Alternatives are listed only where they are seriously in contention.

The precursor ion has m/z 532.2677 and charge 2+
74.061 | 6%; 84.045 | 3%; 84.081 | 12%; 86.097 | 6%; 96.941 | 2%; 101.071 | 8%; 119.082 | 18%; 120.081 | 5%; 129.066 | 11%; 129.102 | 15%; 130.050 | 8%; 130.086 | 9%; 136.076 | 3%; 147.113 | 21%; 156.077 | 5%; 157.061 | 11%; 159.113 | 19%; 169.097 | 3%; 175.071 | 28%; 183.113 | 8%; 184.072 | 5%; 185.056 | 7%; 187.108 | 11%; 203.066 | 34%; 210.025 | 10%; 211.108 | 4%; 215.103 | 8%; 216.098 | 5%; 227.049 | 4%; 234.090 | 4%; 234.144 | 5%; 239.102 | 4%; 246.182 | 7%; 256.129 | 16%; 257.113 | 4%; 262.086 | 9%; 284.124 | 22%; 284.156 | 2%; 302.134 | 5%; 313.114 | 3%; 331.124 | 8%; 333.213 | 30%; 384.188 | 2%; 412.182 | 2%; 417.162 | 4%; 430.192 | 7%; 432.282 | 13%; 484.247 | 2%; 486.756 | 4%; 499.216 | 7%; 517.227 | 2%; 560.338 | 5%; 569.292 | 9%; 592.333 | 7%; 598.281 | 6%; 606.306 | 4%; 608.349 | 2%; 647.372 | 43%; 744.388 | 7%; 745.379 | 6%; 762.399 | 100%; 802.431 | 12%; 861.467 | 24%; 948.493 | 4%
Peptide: N[Deamidated]SVDSQVSVK
Probability: 0.99
Other candidates: none found
PTMs: deamidation on N1
Mass error: +1.4 ppm
Bond coverage: 9 of 9
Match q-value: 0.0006
Protein's organism: Drosophila melanogaster
Precursor neutral mass: 1062.521 Da
Assignments:
m/z 147.113: y1
m/z 246.182: y2
m/z 333.213: y3
m/z 432.282: y4
m/z 560.338: y5
m/z 647.372: y6
m/z 762.399: y7
m/z 861.467: y8
m/z 948.493: y9
m/z 203.066: b2
m/z 302.134: b3
m/z 417.162: b4
m/z 129.102: y1-H2O
m/z 130.086: y1-NH3
m/z 744.388: y7-H2O
m/z 745.379: y7-NH3
m/z 185.056: b2-H2O
m/z 284.124: b3-H2O
m/z 175.071: a2
m/z 159.113: internal SV-CO
m/z 169.097: internal SV-H2O
m/z 187.108: internal SV
m/z 215.103: internal VD
m/z 216.098: internal SQ
m/z 313.114: internal DSQ-H2O
m/z 331.124: internal DSQ
m/z 430.192: internal VDSQ
m/z 84.045: Q-NH3 immonium
m/z 84.081: K-NH3 immonium
m/z 101.071: Q immonium

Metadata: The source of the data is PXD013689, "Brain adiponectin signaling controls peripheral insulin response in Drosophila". Sample: Drosophila melanogaster. Conditions of this sample: material: whole larvae lysate; extract: anti-Myc immunoprecipitation. The peptides come from proteins digested with trypsin. Instrument used: Q Exactive.